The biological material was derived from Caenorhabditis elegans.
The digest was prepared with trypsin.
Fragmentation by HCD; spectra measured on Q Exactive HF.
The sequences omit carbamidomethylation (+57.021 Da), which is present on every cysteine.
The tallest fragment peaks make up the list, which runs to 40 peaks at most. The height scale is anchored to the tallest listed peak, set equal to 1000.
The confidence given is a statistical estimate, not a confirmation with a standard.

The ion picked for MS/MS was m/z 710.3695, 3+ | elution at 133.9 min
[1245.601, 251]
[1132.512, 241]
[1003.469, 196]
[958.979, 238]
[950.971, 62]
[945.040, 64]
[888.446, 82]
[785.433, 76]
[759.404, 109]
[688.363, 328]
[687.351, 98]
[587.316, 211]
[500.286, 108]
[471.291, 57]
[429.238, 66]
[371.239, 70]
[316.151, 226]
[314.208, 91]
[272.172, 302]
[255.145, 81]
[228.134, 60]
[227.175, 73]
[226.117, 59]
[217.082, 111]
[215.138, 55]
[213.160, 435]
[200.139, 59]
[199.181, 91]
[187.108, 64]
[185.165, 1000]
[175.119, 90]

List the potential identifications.
#1 VITDVLDKLEDEATSEVPR (confidence 0.99)

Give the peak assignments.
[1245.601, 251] y11
[1132.512, 241] y10
[1003.469, 196] y9
[958.979, 238] y17^2+
[950.971, 62] none
[945.040, 64] none
[888.446, 82] y8
[785.433, 76] none
[759.404, 109] y7
[688.363, 328] y6
[687.351, 98] y12^2+
[587.316, 211] y5
[500.286, 108] y4
[471.291, 57] none
[429.238, 66] b4
[371.239, 70] y3
[316.151, 226] internal TDV
[314.208, 91] b3
[272.172, 302] y2
[255.145, 81] y2-NH3
[228.134, 60] none
[227.175, 73] none
[226.117, 59] none
[217.082, 111] internal TD
[215.138, 55] internal IT
[213.160, 435] b2
[200.139, 59] none
[199.181, 91] none
[187.108, 64] none
[185.165, 1000] a2
[175.119, 90] y1

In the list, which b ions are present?
b2, b3 and b4.